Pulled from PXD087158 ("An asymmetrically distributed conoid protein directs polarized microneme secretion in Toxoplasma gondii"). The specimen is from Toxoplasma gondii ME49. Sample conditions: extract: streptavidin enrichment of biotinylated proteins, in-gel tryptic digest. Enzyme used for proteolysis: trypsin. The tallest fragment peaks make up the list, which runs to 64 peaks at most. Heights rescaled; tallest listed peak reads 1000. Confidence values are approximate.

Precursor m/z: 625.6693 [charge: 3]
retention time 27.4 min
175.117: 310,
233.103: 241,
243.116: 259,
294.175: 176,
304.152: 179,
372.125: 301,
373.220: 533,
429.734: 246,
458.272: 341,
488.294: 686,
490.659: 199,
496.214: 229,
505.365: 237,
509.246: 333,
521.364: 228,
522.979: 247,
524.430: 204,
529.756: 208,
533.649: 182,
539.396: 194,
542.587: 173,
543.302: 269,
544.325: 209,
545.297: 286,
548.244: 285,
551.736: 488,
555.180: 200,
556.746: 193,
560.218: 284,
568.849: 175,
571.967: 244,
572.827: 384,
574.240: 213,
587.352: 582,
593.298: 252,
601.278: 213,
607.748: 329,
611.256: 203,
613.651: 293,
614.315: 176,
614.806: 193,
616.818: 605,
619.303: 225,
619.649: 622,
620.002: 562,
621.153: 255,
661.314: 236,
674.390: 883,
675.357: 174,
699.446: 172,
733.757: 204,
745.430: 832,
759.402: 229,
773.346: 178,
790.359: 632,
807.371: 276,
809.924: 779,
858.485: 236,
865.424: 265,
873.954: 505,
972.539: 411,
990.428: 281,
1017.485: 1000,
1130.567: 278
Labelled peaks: 175.117 [y1], 373.220 [y7++], 458.272 [y9++], 488.294 [y4], 509.246 [b10++], 674.390 [y6], 745.430 [y7], 759.402 [y15++], 790.359 [b7], 809.924 [y16++], 873.954 [y17++], 1017.485 [b10], 1130.567 [b11]
Peptide: KQTTSEDIGGLASVANKR - secure, 99%
PTMs: none | Chemical formula: C77H135N25O29 | Monoisotopic mass: 1873.9858 Da | Precursor mass error: +0.2 ppm | Matched intensity: 35% | Bond coverage: 10 of 17 | Protein's organism: Toxoplasma gondii | Precursor neutral mass: 1873.986 Da | Order not fixed by the main ion series: T4-D7, I8-G9, S13-V14, A15-K17